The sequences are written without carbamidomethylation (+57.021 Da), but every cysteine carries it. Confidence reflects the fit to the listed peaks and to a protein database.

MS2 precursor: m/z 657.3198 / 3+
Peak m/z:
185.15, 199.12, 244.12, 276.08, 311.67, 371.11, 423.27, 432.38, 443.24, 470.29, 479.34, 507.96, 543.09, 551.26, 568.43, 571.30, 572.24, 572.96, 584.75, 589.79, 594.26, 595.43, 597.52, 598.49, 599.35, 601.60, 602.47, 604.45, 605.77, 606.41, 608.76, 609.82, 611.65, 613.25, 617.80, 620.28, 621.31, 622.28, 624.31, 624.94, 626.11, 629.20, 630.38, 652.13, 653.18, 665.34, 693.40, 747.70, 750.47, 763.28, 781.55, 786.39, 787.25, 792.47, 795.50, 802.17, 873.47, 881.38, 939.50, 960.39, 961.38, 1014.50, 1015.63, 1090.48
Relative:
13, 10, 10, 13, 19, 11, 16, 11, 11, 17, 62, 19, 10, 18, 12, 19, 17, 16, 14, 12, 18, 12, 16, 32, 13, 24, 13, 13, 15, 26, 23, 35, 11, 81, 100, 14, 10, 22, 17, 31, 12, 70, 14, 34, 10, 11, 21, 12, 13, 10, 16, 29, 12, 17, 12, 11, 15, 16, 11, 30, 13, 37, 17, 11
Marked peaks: y1 = 185.15; y3 = 371.11; y5 = 571.30; y7 = 786.39; y8 = 873.47; y9 = 960.39; b3 = 423.27; b4 = 551.26; b5 = 622.28; b5^2+ = 311.67; b6 = 693.40; b8 = 881.38; a6 = 665.34; y7 13C = 787.25; y9 13C = 961.38
Interpretation: R[+10.0083]QQQAATSESSQSEASVR[+10.0083]
Confidence in the match: almost certain, 99%
Backbone bonds with an ion: 11 of 17
Protein match: E3 ubiquitin-protein ligase HUWE1 (HUWE1, Q7Z6Z7)
Location: 3787-3804
Observed mass: 1968.938 Da

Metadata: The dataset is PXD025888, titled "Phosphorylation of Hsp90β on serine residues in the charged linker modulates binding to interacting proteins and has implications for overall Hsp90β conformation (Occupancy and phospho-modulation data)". organism=Homo sapiens. Measurements were performed with Orbitrap Fusion as the instrument. The fragment scans are low resolution (about ±0.5 m/z).